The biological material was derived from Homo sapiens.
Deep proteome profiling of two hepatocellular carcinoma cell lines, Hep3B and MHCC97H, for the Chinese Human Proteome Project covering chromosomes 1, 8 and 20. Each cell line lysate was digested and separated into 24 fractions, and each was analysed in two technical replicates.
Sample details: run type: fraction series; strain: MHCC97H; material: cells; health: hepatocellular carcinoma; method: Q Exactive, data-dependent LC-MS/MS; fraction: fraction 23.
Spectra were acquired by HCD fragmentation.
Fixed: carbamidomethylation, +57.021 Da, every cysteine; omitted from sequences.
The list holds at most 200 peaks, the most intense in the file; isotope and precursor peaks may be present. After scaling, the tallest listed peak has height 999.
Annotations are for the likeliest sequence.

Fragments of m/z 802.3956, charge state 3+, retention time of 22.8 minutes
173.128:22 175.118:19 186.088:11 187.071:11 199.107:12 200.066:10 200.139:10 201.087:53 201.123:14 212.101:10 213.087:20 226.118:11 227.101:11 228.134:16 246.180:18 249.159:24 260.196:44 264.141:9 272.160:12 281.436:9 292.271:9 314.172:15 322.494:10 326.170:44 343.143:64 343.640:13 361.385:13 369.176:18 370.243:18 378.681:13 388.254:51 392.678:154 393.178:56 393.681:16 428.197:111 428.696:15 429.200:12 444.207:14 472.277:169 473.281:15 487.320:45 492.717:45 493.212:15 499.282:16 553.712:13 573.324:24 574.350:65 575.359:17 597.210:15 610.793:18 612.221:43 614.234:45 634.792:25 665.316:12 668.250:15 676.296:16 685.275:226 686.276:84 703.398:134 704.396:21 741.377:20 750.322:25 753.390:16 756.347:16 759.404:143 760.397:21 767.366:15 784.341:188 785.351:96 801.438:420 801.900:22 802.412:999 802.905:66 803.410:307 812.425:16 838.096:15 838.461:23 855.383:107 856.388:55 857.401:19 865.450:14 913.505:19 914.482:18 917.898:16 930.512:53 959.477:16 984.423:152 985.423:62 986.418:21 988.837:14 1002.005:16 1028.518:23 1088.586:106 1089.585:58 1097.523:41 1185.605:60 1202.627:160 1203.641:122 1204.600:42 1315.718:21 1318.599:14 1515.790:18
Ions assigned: 260.196 = y2 | 388.254 = y3 | 487.320 = y4 | 574.350 = y5 | 703.398 = y6 | 930.512 = y8 | 1088.586 = y10 | 1202.627 = y11 | 1315.718 = y12 | 1515.790 = y14 | 370.243 = y3-H2O | 913.505 = y8-NH3 | 1185.605 = y11-NH3 | 444.207 = int. QVES | 575.359 = y5 isotope | 704.396 = y6 isotope | 1089.585 = y10 isotope | 1203.641 = y11 isotope
Candidate: (+42.01)-M(+15.99)ESADQAVAELNGTQVESVQLK
Match probability: 90%
Modified residues: acetylation on the N-terminus and oxidation on M1
Monoisotopic mass: 2404.1428 Da
Precursor mass error: +9.2 ppm
Intensity explained: 18%
Protein match: Negative elongation factor E (NELFE, P18615)
Protein's organism: Homo sapiens
Neutral mass: 2404.165 Da